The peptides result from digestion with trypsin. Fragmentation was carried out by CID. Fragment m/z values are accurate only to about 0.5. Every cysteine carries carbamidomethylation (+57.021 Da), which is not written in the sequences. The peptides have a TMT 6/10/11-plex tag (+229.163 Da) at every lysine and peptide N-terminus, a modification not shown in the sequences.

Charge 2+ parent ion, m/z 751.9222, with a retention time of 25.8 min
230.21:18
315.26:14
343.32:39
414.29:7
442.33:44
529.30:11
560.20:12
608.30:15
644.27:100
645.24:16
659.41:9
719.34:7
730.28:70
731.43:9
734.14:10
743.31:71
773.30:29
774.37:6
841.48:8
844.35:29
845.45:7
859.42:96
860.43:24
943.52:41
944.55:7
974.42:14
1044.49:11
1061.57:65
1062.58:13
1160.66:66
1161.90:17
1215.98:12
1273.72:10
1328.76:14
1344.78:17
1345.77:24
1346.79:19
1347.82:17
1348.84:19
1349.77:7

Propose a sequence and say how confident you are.
LVSDEAVTNGLR
Confidence: high
Not ruled out: nothing close

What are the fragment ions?
a1: 315.26
b1: 343.32
a2: 414.29
b2: 442.33
b3: 529.30
y5: 560.20
b4: 644.27
b4 iso1: 645.24
y6: 659.41
y7: 730.28
y7 iso1: 731.43
parent-H2O^2: 743.31
b5: 773.30
b5 iso1: 774.37
y8-H2O: 841.48
b6: 844.35
b6 iso1: 845.45
y8: 859.42
y8 iso1: 860.43
b7: 943.52
b7 iso1: 944.55
y9: 974.42
b8: 1044.49
y10: 1061.57
y10 iso1: 1062.58
y11: 1160.66
b11: 1328.76

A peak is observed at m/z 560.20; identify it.
The identity of the m/z 560.20 peak is y5: the last 5 residues (TNGLR), charge 1+.

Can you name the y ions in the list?
y5, y6, y7, y8, y9, y10 and y11.